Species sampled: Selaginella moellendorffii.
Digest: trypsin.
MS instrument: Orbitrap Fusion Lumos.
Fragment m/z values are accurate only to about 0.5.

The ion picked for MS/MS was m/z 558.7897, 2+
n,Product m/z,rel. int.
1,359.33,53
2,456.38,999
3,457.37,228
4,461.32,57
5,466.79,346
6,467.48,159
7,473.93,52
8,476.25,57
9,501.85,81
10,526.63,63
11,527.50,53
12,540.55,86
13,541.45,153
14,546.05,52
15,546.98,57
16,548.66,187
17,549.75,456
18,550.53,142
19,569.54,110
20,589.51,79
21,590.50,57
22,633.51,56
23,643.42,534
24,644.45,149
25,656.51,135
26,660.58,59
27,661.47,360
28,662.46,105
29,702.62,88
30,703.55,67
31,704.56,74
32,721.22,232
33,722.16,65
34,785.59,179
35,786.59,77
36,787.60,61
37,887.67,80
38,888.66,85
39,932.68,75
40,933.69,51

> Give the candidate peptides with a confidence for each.
ALM(+15.99)ESIPSPR 99%

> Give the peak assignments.
- 359.33: y3
- 456.38: y4
- 457.37: y4 iso1
- 461.32: b4
- 466.79: y8++
- 549.75: precursor-H2O++
- 569.54: y5
- 633.51: a6
- 643.42: b6-H2O
- 644.45: b6-H2O iso1
- 656.51: y6
- 661.47: b6
- 662.46: b6 iso1
- 785.59: y7
- 786.59: y7 iso1
- 932.68: y8
- 933.69: y8 iso1

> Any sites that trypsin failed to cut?
There are none.